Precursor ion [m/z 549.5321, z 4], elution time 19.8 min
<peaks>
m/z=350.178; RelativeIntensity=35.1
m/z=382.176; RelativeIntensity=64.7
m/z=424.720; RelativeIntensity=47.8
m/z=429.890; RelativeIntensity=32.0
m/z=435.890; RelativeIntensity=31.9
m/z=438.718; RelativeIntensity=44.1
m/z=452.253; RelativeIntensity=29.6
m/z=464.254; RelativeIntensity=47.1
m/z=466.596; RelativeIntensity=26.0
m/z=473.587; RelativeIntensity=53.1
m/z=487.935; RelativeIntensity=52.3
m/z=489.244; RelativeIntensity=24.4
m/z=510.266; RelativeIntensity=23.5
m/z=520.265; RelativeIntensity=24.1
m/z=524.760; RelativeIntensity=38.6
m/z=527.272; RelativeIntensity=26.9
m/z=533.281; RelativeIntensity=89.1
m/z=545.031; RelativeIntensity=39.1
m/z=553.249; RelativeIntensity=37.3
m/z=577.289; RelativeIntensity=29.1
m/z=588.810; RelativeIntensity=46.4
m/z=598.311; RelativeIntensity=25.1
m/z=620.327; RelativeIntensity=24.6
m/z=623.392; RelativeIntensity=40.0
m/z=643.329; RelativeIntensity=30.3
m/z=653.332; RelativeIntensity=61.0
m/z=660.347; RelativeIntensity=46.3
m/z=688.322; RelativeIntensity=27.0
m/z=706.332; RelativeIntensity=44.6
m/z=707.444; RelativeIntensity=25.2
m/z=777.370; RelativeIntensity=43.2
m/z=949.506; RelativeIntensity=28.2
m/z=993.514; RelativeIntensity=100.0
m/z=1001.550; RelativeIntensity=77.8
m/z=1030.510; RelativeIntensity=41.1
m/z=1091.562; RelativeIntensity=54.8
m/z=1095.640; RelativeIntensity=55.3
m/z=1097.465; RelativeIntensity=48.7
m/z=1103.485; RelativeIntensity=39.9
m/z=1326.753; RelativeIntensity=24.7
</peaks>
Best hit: SREKM[Oxidation]DLTAKELAEEKETA - very strong, 99%
Mods: oxidation on M5
Elemental formula: C90H155N25O36S
Precursor error: +9.4 ppm
Bonds covered: 9 of 18
Protein's organism: Camelus dromedarius
Neutral mass: 2194.099 Da
Peak labels: 350.178: b9^3 | 382.176: b6^2 | 435.890: b11^3 | 438.718: b7^2 | 473.587: b12^3 | 489.244: b8^2 | 524.760: b9^2 | 545.031: parent-H2O^4 | 577.289: y5 | 588.810: b10^2 | 653.332: b11^2 | 660.347: y12^2 | 688.322: y6-H2O | 706.332: y6 | 777.370: y7 | 1030.510: b9-H2O

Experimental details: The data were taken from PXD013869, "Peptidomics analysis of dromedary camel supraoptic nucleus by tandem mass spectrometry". Origin (species): Camelus dromedarius. Experimental condition: run type: fraction series; material: supraoptic nucleus; setting: summer; extract: aqueous 2,5-dihydroxybenzoic acid extract, C18 HPLC fraction. These are peptides measured without any protease digest. Instrument: impact HD.